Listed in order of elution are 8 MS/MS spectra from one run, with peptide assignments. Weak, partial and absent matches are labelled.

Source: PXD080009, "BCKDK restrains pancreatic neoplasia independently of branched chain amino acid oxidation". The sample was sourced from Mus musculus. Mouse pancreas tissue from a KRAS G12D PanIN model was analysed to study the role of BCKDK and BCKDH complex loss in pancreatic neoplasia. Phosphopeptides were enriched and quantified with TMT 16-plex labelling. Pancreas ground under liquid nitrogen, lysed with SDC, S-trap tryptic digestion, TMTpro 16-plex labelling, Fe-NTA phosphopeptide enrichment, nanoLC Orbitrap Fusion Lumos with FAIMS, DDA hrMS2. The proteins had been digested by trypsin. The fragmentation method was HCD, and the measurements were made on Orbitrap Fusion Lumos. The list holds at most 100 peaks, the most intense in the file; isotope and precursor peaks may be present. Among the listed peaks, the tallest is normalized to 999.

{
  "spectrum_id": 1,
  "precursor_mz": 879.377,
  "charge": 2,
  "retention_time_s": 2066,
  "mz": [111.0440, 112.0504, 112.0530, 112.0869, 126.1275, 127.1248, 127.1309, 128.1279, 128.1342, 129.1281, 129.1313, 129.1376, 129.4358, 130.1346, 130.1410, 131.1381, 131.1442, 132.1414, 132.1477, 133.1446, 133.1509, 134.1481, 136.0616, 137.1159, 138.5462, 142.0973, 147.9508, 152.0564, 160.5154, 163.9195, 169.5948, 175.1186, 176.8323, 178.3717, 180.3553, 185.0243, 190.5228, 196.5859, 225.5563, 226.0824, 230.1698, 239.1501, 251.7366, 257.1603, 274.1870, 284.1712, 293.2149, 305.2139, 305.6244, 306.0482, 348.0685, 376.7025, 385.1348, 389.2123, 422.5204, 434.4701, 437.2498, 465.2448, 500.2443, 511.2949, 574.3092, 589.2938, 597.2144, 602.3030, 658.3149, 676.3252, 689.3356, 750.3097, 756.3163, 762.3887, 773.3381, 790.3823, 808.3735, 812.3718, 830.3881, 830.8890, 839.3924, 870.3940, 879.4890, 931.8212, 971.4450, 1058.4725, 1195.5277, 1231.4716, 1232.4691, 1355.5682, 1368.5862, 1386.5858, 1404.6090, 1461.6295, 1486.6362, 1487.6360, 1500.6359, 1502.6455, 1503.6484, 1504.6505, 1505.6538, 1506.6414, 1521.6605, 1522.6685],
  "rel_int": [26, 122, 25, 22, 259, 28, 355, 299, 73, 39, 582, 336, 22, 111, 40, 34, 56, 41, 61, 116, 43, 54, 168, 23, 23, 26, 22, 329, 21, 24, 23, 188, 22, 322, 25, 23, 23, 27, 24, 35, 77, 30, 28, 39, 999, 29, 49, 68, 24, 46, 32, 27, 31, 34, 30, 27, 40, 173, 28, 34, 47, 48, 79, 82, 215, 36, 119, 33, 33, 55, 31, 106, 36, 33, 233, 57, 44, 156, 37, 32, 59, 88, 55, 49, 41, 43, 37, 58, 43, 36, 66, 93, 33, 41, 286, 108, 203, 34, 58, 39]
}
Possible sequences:
* [+304.2071]-C[+57.0215]HSTPDS[+79.9663]AEDVR (prob. 0.99)
Backbone bonds with an ion: 8 of 11
Ion assignments:
175.12 y1
274.19 y2
389.21 y3
589.29 y5
465.24 b1
602.30 b2
689.34 b3
790.38 b4
257.16 y2-17
500.24 y4-18
658.31 y6-98
773.34 y7-98
870.39 y8-98
971.45 y9-98
1058.47 y10-98
1195.53 y11-98
1386.59 b10-98
437.25 a1
574.31 a2
762.39 a4
830.39 p-98(2+)
112.09 immonium R-17
305.21 intact tag
126.13 tag reporter
127.12 tag reporter
127.13 tag reporter
128.13 tag reporter
128.13 tag reporter
129.13 tag reporter
129.13 tag reporter
129.14 tag reporter
130.13 tag reporter
130.14 tag reporter
131.14 tag reporter
131.14 tag reporter
132.14 tag reporter
132.15 tag reporter
133.14 tag reporter
133.15 tag reporter
134.15 tag reporter
830.89 p-98(2+) iso1

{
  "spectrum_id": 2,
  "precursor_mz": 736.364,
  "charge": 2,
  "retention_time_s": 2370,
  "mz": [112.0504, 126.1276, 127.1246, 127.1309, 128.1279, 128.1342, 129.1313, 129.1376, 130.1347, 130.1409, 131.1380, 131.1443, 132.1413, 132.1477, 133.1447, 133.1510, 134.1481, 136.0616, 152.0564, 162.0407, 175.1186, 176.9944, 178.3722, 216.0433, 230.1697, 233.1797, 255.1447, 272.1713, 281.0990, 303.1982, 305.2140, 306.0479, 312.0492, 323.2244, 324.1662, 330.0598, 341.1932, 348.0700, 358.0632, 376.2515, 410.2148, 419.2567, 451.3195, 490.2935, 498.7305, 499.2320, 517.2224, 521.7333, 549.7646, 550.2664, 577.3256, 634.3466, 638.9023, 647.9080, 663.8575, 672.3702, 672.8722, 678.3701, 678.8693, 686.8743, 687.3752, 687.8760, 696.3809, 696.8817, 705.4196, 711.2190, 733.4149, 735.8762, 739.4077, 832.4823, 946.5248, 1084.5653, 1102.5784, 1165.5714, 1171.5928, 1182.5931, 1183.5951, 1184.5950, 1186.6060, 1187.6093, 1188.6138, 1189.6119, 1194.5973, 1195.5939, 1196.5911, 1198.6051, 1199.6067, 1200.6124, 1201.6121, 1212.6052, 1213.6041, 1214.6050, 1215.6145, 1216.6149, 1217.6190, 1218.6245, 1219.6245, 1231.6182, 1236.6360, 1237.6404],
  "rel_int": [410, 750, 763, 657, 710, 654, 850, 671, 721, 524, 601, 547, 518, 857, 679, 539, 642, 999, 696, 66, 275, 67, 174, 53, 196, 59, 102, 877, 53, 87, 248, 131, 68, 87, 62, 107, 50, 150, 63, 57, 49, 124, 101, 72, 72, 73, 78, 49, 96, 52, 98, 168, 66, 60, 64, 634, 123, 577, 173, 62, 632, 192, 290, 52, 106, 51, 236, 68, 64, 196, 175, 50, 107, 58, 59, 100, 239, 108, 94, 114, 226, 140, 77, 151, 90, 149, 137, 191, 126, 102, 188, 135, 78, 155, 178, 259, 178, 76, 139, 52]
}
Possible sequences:
* [+304.2071]-NASGVVNSS[+79.9663]PR (prob. 0.98)
Backbone bonds with an ion: 9 of 10
Ion assignments:
175.12 y1
272.17 y2
419.26 b1
490.29 b2
577.33 b3
634.35 b4
733.41 b5
832.48 b6
946.52 b7
255.14 y2-17
341.19 y3-98
1102.58 b9-98
705.42 a5
687.38 p-98(2+)
305.21 intact tag
126.13 tag reporter
127.12 tag reporter
127.13 tag reporter
128.13 tag reporter
128.13 tag reporter
129.13 tag reporter
129.14 tag reporter
130.13 tag reporter
130.14 tag reporter
131.14 tag reporter
131.14 tag reporter
132.14 tag reporter
132.15 tag reporter
133.14 tag reporter
133.15 tag reporter
134.15 tag reporter
687.88 p-98(2+) iso1

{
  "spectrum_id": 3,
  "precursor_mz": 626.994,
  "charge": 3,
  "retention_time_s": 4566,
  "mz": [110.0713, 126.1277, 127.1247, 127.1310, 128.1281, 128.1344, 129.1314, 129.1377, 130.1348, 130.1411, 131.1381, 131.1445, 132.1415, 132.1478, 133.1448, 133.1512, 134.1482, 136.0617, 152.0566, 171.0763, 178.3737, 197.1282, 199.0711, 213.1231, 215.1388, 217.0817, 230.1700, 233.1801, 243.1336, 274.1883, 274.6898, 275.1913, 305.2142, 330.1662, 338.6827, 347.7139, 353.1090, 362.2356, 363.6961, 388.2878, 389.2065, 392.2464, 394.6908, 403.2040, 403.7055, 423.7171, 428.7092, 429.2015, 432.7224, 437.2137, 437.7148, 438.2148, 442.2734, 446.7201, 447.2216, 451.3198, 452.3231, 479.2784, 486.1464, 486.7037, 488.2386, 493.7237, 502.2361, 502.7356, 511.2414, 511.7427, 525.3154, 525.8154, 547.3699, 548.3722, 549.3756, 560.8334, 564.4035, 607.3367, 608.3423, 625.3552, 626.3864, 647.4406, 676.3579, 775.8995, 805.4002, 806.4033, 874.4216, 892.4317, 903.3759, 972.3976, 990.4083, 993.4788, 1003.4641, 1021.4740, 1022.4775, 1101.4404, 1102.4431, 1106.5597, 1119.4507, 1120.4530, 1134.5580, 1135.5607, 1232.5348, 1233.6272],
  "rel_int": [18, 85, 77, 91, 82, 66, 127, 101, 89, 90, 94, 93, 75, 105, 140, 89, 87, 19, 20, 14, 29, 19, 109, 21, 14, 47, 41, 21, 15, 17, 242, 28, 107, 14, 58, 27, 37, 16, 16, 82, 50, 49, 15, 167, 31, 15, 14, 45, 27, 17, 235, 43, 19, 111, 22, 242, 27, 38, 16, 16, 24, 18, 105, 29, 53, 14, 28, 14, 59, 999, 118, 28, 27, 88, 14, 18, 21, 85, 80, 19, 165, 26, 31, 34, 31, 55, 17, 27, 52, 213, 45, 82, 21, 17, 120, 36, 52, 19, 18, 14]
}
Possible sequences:
* [+304.2071]-SSQS[+79.9663]ESEIVPK[+304.2071] (prob. 0.99)
Backbone bonds with an ion: 9 of 10
Ion assignments:
451.32 y1
548.37 y2
274.69 y2(2+)
647.44 y3
392.25 b1
479.28 b2
607.34 b3
903.38 b5
990.41 b6
1119.45 b7
1232.53 b8
676.36 b4-98
805.40 b5-98
892.43 b6-98
972.40 b6-18
1021.47 b7-98
1101.44 b7-18
1134.56 b8-98
1233.63 b9-98
197.13 internal-VP
199.07 internal-ES-18
215.14 internal-EI-28
217.08 internal-ES
243.13 internal-EI
330.17 internal-SEI
305.21 intact tag
126.13 tag reporter
127.12 tag reporter
127.13 tag reporter
128.13 tag reporter
128.13 tag reporter
129.13 tag reporter
129.14 tag reporter
130.13 tag reporter
130.14 tag reporter
131.14 tag reporter
131.14 tag reporter
132.14 tag reporter
132.15 tag reporter
133.14 tag reporter
133.15 tag reporter
134.15 tag reporter
275.19 y2(2+) iso1
452.32 y1 iso1
549.38 y2 iso1
608.34 b3 iso1
806.40 b5-98 iso1
1022.48 b7-98 iso1
1102.44 b7-18 iso1
1120.45 b7 iso1
1135.56 b8-98 iso1

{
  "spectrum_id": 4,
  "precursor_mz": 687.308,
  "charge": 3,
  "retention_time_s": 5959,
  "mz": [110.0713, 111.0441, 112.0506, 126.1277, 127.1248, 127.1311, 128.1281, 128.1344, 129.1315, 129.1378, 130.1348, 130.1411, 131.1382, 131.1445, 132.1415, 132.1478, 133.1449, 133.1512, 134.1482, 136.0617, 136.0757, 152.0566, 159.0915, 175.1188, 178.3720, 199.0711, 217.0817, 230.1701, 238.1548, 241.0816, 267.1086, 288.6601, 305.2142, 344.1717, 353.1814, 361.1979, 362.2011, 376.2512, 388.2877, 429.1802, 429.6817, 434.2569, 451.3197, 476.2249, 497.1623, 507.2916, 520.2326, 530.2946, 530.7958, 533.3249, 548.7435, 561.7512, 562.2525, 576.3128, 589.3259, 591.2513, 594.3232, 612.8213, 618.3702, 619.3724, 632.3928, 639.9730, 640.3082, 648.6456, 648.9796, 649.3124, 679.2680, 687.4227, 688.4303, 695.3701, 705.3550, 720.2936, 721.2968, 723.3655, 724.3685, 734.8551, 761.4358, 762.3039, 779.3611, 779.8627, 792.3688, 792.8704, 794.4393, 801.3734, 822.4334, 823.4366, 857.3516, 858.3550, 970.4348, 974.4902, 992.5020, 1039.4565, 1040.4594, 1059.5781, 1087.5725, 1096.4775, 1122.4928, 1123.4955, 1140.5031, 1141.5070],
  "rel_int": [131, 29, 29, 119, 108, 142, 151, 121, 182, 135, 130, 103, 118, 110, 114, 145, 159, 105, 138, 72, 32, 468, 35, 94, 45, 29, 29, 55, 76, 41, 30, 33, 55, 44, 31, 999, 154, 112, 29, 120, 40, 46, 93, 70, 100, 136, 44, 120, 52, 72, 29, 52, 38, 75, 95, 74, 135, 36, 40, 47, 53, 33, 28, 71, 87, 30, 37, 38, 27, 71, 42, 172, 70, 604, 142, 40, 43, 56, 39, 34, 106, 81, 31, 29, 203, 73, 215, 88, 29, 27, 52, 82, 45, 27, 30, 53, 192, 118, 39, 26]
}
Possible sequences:
* [+304.2071]-AMSEVTS[+79.9663]LHEDDWR (prob. 0.99)
Backbone bonds with an ion: 12 of 13
Ion assignments:
175.12 y1
361.20 y2
476.22 y3
591.25 y4
720.29 y5
857.35 y6
429.18 y6(2+)
970.43 y7
376.25 b1
507.29 b2
594.32 b3
723.37 b4
822.43 b5
344.17 y2-17
1039.46 y8-98
520.23 y8-98(2+)
1140.50 y9-98
576.31 b3-18
705.36 b4-18
992.50 b7-98
801.37 b12-98(2+)
695.37 a4
794.44 a5
199.07 internal-SE-18
217.08 internal-SE
267.11 internal-HE
497.16 internal-EVTS[+79.9663]
110.07 immonium H
159.09 immonium W
305.21 intact tag
126.13 tag reporter
127.12 tag reporter
127.13 tag reporter
128.13 tag reporter
128.13 tag reporter
129.13 tag reporter
129.14 tag reporter
130.13 tag reporter
130.14 tag reporter
131.14 tag reporter
131.14 tag reporter
132.14 tag reporter
132.15 tag reporter
133.14 tag reporter
133.15 tag reporter
134.15 tag reporter
362.20 y2 iso1
429.68 y6(2+) iso1
721.30 y5 iso1
724.37 b4 iso1
823.44 b5 iso1
858.36 y6 iso1
1040.46 y8-98 iso1
1141.51 y9-98 iso1

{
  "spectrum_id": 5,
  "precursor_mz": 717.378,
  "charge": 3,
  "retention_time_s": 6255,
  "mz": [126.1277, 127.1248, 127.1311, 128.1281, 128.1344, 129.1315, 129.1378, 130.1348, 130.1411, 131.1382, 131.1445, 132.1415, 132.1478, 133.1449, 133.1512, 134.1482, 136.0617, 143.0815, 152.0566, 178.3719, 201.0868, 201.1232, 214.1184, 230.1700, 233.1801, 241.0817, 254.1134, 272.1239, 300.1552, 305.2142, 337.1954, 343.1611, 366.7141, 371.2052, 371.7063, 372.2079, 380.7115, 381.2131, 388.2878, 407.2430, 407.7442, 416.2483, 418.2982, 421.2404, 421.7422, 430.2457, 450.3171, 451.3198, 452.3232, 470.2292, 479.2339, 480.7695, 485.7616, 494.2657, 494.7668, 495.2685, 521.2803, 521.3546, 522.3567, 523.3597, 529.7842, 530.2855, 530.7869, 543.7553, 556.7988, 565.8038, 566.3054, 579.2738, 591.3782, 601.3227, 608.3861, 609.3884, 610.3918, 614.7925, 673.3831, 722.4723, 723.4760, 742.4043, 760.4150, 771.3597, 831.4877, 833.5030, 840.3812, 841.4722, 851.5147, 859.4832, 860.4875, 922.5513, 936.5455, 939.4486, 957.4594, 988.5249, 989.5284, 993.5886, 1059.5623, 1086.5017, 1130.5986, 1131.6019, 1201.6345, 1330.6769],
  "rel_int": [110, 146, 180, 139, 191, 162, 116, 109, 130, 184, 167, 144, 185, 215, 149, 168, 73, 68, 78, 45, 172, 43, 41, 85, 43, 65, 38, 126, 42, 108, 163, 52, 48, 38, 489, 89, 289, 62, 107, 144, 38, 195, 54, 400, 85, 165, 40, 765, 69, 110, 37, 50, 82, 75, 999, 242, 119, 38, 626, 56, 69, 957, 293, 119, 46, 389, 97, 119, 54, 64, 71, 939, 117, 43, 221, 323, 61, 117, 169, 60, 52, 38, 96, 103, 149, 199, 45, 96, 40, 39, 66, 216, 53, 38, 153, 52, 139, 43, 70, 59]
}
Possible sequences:
* [+42.0106]-S[+79.9663]EK[+304.2071]SVEAAAELSAK[+304.2071] (prob. 0.99)
Backbone bonds with an ion: 10 of 13
Ion assignments:
451.32 y1
522.36 y2
609.39 y3
722.47 y4
851.51 y5
922.55 y6
993.59 y7
771.36 b3
957.46 b5
479.23 b5(2+)
1086.50 b6
543.76 b6(2+)
579.27 b7(2+)
614.79 b8(2+)
591.38 y3-18
833.50 y5-18
241.08 b2-98
673.38 b3-98
337.20 b3-98(2+)
760.42 b4-98
840.38 b4-18
380.71 b4-98(2+)
859.48 b5-98
939.45 b5-18
430.25 b5-98(2+)
470.23 b5-18(2+)
988.52 b6-98
494.77 b6-98(2+)
1059.56 b7-98
530.29 b7-98(2+)
1130.60 b8-98
565.80 b8-98(2+)
1201.63 b9-98
601.32 b9-98(2+)
1330.68 b10-98
143.08 internal-AA
201.09 internal-EA
201.12 internal-LS
214.12 internal-AAA
254.11 internal-EAA-18
272.12 internal-EAA
300.16 internal-VEA
343.16 internal-EAAA
305.21 intact tag
126.13 tag reporter
127.12 tag reporter
127.13 tag reporter
128.13 tag reporter
128.13 tag reporter
129.13 tag reporter
129.14 tag reporter
130.13 tag reporter
130.14 tag reporter
131.14 tag reporter
131.14 tag reporter
132.14 tag reporter
132.15 tag reporter
133.14 tag reporter
133.15 tag reporter
134.15 tag reporter
381.21 b4-98(2+) iso1
452.32 y1 iso1
495.27 b6-98(2+) iso1
523.36 y2 iso1
530.79 b7-98(2+) iso1
566.31 b8-98(2+) iso1
610.39 y3 iso1
723.48 y4 iso1
860.49 b5-98 iso1
989.53 b6-98 iso1
1131.60 b8-98 iso1

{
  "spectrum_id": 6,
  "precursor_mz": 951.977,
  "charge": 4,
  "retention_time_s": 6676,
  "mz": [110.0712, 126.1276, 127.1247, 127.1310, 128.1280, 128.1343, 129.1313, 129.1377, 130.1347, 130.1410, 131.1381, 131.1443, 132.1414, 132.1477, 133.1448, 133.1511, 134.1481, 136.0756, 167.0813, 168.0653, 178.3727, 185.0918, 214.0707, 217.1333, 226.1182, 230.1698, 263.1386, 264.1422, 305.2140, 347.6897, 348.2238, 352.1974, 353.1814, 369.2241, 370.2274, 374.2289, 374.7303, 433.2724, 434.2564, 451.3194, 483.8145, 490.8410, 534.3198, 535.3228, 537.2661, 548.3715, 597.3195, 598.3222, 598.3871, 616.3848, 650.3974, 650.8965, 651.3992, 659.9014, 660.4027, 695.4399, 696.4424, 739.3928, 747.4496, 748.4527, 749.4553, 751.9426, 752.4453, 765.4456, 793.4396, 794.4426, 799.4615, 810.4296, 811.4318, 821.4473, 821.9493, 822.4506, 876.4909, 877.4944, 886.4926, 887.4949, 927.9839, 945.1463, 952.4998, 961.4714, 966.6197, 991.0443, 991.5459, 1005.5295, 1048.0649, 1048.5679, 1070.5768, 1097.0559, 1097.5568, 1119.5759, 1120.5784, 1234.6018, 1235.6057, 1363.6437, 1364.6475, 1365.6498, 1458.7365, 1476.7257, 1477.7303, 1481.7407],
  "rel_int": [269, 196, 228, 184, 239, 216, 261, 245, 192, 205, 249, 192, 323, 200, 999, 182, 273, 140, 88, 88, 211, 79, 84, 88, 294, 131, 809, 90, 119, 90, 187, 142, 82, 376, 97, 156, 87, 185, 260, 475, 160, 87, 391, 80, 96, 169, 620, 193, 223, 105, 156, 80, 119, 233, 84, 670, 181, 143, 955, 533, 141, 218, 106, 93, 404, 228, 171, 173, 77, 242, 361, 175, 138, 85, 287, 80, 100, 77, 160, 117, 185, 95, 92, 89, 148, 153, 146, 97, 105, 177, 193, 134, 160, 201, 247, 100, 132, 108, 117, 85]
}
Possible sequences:
* [+304.2071]-EYPVPS[+79.9663]LPTRQSPLQNHLEDNEEPPALPPR (prob. 0.70)
* [+304.2071]-EYPVPSLPTRQS[+79.9663]PLQNHLEDNEEPPALPPR (prob. 0.25)
Localization is not certain.
Ion assignments (top candidate):
369.22 y3
650.40 y6
747.45 y7
374.23 y7(2+)
876.49 y8
1005.53 y9
1119.58 y10
1234.60 y11
1363.64 y12
1476.73 y13
434.26 b1
597.32 b2
793.44 b4
352.20 y3-17
821.45 b12-98(2+)
765.45 a4
110.07 immonium H
136.08 immonium Y
305.21 intact tag
126.13 tag reporter
127.12 tag reporter
127.13 tag reporter
128.13 tag reporter
128.13 tag reporter
129.13 tag reporter
129.14 tag reporter
130.13 tag reporter
130.14 tag reporter
131.14 tag reporter
131.14 tag reporter
132.14 tag reporter
132.15 tag reporter
133.14 tag reporter
133.15 tag reporter
134.15 tag reporter
370.23 y3 iso1
374.73 y7(2+) iso1
598.32 b2 iso1
651.40 y6 iso1
748.45 y7 iso1
749.46 y7 iso2
794.44 b4 iso1
821.95 b12-98(2+) iso1
822.45 b12-98(2+) iso2
877.49 y8 iso1
1120.58 y10 iso1
1235.61 y11 iso1
1364.65 y12 iso1
1365.65 y12 iso2
1477.73 y13 iso1

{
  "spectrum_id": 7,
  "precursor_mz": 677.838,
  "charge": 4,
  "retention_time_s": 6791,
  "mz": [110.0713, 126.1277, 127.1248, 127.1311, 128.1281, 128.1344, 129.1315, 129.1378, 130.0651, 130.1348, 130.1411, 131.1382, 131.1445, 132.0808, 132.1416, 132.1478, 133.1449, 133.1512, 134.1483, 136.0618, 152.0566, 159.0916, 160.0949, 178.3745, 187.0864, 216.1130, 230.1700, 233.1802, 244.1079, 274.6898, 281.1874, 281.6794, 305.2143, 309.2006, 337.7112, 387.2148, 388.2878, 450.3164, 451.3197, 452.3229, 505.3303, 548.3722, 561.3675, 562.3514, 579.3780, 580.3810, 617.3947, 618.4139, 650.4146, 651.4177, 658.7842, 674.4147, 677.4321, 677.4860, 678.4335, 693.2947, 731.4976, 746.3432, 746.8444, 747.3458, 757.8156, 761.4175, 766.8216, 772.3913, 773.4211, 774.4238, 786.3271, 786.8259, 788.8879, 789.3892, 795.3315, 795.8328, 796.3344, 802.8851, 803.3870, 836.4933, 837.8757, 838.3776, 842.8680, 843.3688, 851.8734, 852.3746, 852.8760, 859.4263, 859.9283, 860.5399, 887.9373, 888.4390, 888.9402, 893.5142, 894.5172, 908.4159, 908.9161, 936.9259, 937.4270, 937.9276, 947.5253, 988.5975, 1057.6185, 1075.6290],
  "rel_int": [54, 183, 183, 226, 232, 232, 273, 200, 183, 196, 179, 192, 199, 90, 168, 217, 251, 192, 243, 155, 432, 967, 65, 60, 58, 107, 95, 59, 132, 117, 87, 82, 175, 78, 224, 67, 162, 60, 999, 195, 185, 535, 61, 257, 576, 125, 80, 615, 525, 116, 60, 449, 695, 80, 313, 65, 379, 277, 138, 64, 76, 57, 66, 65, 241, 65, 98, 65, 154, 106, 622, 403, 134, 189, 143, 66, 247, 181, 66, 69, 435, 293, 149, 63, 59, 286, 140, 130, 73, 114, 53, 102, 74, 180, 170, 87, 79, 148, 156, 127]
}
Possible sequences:
* [+304.2071]-DRQS[+79.9663]PSTC[+57.0215]SEGLLGWAQK[+304.2071] (prob. 0.95)
Backbone bonds with an ion: 9 of 17
Ion assignments:
451.32 y1
579.38 y2
650.41 y3
836.49 y4
893.51 y5
658.78 b8(2+)
766.82 b10(2+)
795.33 b11(2+)
851.87 b12(2+)
908.42 b13(2+)
936.93 b14(2+)
561.37 y2-18
562.35 y2-17
281.68 y2-17(2+)
773.42 b4-98
387.21 b4-98(2+)
693.29 b9-18(2+)
757.82 b10-18(2+)
746.34 b11-98(2+)
786.33 b11-18(2+)
802.89 b12-98(2+)
842.87 b12-18(2+)
859.43 b13-98(2+)
887.94 b14-98(2+)
216.11 internal-GW-28
244.11 internal-GW
159.09 immonium W
305.21 intact tag
126.13 tag reporter
127.12 tag reporter
127.13 tag reporter
128.13 tag reporter
128.13 tag reporter
129.13 tag reporter
129.14 tag reporter
130.13 tag reporter
130.14 tag reporter
131.14 tag reporter
131.14 tag reporter
132.14 tag reporter
132.15 tag reporter
133.14 tag reporter
133.15 tag reporter
134.15 tag reporter
160.09 immonium W iso1
452.32 y1 iso1
580.38 y2 iso1
651.42 y3 iso1
746.84 b11-98(2+) iso1
747.35 b11-98(2+) iso2
774.42 b4-98 iso1
786.83 b11-18(2+) iso1
795.83 b11(2+) iso1
796.33 b11(2+) iso2
803.39 b12-98(2+) iso1
843.37 b12-18(2+) iso1
852.37 b12(2+) iso1
852.88 b12(2+) iso2
859.93 b13-98(2+) iso1
888.44 b14-98(2+) iso1
888.94 b14-98(2+) iso2
894.52 y5 iso1
908.92 b13(2+) iso1
937.43 b14(2+) iso1
937.93 b14(2+) iso2

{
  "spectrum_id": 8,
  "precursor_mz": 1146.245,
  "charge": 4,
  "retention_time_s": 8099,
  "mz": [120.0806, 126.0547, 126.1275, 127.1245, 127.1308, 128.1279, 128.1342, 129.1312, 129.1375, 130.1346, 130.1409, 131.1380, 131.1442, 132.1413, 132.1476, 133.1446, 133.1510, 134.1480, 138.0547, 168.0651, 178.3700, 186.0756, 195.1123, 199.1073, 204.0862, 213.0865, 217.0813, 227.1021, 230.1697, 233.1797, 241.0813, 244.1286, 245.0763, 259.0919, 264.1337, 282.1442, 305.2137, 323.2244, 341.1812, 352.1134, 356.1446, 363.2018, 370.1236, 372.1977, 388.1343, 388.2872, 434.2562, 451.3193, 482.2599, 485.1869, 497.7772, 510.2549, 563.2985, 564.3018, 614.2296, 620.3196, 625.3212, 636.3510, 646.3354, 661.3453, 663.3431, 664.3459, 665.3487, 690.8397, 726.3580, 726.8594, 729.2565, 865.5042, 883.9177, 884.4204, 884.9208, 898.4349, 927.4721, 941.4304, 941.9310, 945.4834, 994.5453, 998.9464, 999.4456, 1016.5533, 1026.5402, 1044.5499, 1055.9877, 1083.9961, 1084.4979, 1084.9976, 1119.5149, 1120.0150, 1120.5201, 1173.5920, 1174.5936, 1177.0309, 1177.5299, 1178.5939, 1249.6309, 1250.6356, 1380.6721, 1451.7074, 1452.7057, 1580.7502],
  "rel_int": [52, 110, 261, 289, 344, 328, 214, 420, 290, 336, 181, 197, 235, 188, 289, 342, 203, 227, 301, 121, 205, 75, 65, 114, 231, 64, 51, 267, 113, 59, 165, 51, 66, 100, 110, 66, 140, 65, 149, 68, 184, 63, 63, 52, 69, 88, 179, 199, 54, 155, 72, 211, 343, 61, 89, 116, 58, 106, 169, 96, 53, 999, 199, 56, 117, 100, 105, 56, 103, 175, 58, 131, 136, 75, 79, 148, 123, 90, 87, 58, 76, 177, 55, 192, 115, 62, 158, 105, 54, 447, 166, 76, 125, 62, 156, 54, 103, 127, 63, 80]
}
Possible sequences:
* [+304.2071]-EETPPSVEPEEEEDTEDAGLDDWEAMAS[+79.9663]DEEREK[+304.2071] (prob. 0.99)
Backbone bonds with an ion: 9 of 33
Ion assignments:
451.32 y1
865.50 y4
994.55 y5
497.78 y5(2+)
434.26 b1
563.30 b2
664.35 b3
945.48 b6
1044.55 b7
1173.59 b8
1178.59 y7-98
1249.63 y8-98
625.32 y8-98(2+)
1380.67 y9-98
690.84 y9-98(2+)
1451.71 y10-98
726.36 y10-98(2+)
1580.75 y11-98
883.92 y12-98(2+)
941.43 y13-98(2+)
998.95 y14-98(2+)
1084.00 y16-98(2+)
1119.51 y17-98(2+)
1177.03 y18-98(2+)
646.34 b3-18
927.47 b6-18
1026.54 b7-18
636.35 a3
1016.55 a7
195.11 internal-PP
199.11 internal-TP
217.08 internal-DT
227.10 internal-EP
241.08 internal-EE-18
245.08 internal-ED
259.09 internal-EE
264.13 internal-PPS-18
282.14 internal-PPS
356.14 internal-EPE
370.12 internal-EEE-18
388.13 internal-EEE
485.19 internal-EPEE
510.25 internal-PPSVE
614.23 internal-PEEEE
729.26 internal-PEEEED
305.21 intact tag
126.13 tag reporter
127.12 tag reporter
127.13 tag reporter
128.13 tag reporter
128.13 tag reporter
129.13 tag reporter
129.14 tag reporter
130.13 tag reporter
130.14 tag reporter
131.14 tag reporter
131.14 tag reporter
132.14 tag reporter
132.15 tag reporter
133.14 tag reporter
133.15 tag reporter
134.15 tag reporter
564.30 b2 iso1
665.35 b3 iso1
726.86 y10-98(2+) iso1
884.42 y12-98(2+) iso1
884.92 y12-98(2+) iso2
941.93 y13-98(2+) iso1
999.45 y14-98(2+) iso1
1084.50 y16-98(2+) iso1
1085.00 y16-98(2+) iso2
1120.02 y17-98(2+) iso1
1120.52 y17-98(2+) iso2
1174.59 b8 iso1
1177.53 y18-98(2+) iso1
1250.64 y8-98 iso1
1452.71 y10-98 iso1